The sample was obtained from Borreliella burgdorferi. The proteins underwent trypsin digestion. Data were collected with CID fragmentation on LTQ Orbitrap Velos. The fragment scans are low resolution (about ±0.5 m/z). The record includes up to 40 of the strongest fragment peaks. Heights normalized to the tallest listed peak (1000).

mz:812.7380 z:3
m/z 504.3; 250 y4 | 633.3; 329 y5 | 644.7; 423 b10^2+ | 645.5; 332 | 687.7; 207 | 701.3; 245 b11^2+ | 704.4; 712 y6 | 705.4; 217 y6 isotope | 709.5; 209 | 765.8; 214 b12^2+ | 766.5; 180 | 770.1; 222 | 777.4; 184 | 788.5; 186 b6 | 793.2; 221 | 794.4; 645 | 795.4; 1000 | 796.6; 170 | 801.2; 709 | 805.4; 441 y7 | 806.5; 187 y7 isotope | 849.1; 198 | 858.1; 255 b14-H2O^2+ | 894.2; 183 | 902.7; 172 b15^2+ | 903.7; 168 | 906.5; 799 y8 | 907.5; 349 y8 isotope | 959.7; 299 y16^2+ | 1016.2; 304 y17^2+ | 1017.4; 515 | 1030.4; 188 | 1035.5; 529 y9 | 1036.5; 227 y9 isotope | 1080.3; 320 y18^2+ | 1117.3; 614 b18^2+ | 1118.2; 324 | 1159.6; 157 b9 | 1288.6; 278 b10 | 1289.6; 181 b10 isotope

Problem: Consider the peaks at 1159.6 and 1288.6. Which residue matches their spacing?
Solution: Spacing 129.0 -> glutamate (E), residue mass 129.0.

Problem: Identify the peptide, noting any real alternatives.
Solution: YNQLIRIEEELETTAEYHGK, very strong, 99%

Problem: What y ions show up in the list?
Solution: y4, y5, y6, y7, y8, y9, y16, y17 and y18.

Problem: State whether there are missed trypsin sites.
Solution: Count: 1. Location: after R6.

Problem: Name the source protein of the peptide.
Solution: Enolase (eno, O51312), residues 405 to 424.

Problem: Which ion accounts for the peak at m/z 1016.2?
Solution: The ion observed at m/z 1016.2 is y17^2+. It represents the last 17 residues (LIRIEEELETTAEYHGK), charge 2+.